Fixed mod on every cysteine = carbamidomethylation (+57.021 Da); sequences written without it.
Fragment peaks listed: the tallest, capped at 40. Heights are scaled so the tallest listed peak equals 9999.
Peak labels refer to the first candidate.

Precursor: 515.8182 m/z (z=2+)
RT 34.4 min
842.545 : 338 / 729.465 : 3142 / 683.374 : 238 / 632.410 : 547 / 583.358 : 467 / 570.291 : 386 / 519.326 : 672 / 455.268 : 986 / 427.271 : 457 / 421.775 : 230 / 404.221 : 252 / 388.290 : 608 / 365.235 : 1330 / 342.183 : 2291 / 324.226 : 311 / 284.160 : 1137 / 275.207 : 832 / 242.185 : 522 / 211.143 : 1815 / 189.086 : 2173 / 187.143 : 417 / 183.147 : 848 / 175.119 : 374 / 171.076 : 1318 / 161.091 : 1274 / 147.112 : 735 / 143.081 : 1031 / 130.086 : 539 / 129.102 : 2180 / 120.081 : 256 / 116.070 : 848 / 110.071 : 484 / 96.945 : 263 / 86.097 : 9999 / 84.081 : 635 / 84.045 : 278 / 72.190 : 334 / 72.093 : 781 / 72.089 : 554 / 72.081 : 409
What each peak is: 147.112 -> y1, 275.207 -> y2, 388.290 -> y3, 519.326 -> y4, 632.410 -> y5, 729.465 -> y6, 365.235 -> y6(2+), 842.545 -> y7, 421.775 -> y7(2+), 189.086 -> b2, 129.102 -> y1-18, 130.086 -> y1-17, 171.076 -> b2-18, 284.160 -> b3-18, 161.091 -> a2, 183.147 -> int LP-28, 211.143 -> int LP, 242.185 -> int LK, 324.226 -> int LPL, 342.183 -> int PLM, 455.268 -> int LPLM, 583.358 -> int PLMLK, 84.081 -> immonium K-17, 86.097 -> immonium L/I
Interpretation: STLPLMLKK (confidence 0.99)
Monoisotopic mass: 1029.6256 Da; From protein: Uncharacterized protein (NITMOv2_0635, A0A0K2G7X3); Location: 2-10; Neutral mass: 1029.622 Da

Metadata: The sample was prepared from Nitrospira moscoviensis. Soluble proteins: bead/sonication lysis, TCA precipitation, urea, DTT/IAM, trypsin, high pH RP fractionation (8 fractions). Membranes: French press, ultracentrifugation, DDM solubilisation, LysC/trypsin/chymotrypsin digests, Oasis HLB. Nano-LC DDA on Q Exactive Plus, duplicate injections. Conditions of this sample: run type: fraction series; strain: M-1; genome: NZ_CP011801.1; material: cells; medium: NOB mineral salts medium with nitrite; setting: membrane bioreactor, steady state; extract: soluble protein fraction, high pH reversed-phase fractionated; fraction: high pH fraction 6. Protease used: trypsin.